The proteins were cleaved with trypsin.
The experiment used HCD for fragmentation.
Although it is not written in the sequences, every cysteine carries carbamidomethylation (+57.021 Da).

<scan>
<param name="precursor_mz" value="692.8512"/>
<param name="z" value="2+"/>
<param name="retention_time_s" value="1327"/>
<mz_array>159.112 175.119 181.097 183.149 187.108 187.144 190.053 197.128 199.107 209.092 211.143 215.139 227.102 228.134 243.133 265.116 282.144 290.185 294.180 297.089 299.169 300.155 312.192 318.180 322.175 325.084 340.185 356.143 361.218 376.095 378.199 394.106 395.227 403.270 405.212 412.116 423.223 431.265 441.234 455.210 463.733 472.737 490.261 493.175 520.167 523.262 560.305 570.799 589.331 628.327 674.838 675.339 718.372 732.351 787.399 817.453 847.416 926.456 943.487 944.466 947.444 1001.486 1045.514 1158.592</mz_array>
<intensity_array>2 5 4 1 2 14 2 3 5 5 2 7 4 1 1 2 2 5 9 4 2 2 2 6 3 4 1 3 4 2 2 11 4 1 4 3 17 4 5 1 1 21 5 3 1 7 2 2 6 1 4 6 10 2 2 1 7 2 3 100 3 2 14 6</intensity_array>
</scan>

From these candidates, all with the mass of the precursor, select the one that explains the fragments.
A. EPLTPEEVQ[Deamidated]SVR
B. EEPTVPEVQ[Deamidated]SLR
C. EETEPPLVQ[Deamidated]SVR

Answer: A
Matched b and y ions by option: 15 for A, 3 for B and 5 for C.

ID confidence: firm
Peak identities:
- 944.466: y8
- 472.737: y8(2+)
- 423.223: b4-H2O
- 187.144: int LT-CO
- 1045.514: y9
- 718.372: y6
- 215.139: int LT
- 523.262: y9(2+)
- 847.416: y7
- 589.331: y5
- 1158.592: y10
- 209.092: b2-H2O
- 441.234: b4
- 175.119: y1
- 199.107: a2
- 490.261: y4
- 227.102: b2
- 361.218: y3
- 356.143: int PEE
- 197.128: int LT-H2O
- 322.175: b3-H2O
- 187.108: int SV
- 312.192: a3
- 570.799: y10-H2O(2+)
- 926.456: y8-H2O
- 211.143: int PL
- 159.112: int SV-CO
- 455.210: int PEEV
- 628.327: y11(2+)
- 183.149: int PL-CO
- 463.733: y8-H2O(2+)
- 340.185: b3